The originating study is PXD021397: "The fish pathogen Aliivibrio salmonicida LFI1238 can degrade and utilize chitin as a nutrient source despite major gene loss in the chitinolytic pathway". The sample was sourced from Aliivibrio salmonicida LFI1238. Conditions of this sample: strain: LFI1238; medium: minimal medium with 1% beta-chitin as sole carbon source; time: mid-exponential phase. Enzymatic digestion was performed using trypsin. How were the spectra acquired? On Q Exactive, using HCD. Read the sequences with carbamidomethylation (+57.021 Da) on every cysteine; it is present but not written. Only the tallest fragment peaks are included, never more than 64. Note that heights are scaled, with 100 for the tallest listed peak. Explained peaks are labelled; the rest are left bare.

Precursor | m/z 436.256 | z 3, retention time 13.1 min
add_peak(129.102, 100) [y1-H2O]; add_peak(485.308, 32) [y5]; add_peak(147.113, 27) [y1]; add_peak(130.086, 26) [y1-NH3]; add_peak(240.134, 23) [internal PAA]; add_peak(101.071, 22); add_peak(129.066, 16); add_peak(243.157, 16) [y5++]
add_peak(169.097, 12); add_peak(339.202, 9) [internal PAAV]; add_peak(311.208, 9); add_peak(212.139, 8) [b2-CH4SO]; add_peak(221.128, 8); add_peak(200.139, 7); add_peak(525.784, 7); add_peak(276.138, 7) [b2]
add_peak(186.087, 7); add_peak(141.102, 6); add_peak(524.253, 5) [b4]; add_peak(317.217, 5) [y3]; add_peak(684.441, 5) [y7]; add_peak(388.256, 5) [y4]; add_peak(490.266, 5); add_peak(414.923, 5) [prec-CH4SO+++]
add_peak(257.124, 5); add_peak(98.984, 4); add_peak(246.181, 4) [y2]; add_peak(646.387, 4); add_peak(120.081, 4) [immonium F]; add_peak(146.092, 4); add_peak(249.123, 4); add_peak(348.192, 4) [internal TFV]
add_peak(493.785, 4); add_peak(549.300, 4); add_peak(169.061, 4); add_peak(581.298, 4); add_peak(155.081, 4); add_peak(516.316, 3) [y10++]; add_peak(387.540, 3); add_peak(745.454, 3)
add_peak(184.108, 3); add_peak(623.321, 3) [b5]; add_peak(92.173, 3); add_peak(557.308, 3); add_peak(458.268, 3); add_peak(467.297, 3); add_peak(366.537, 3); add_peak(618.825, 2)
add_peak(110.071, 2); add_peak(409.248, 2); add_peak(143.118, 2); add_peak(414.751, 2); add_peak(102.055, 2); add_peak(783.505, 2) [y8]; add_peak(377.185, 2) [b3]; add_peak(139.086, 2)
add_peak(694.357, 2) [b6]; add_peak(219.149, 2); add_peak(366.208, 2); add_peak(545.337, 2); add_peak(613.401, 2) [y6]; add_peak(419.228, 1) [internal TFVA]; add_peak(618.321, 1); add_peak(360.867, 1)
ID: M(+15.99)KTFVAKPAAVK (confidence 99%)
Modified residues: oxidation on M1
Formula: C60H103N15O15S
Theoretical neutral mass: 1305.7479 Da
Share of listed intensity explained: 62%
Bond coverage: 10 of 11
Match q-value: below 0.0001
From protein: Large ribosomal subunit protein uL13 (rplM, B6ELJ5)
Protein's organism: Aliivibrio salmonicida
Order taken from the database: M1-K2
Further peaks fit a co-eluting peptide: AGQASM(+15.99)VTRLEK/3 at m/z 436.23, with 129.066 -> b2, 257.124 -> b3, 545.337 -> y4, 646.387 -> y5, 745.454 -> y6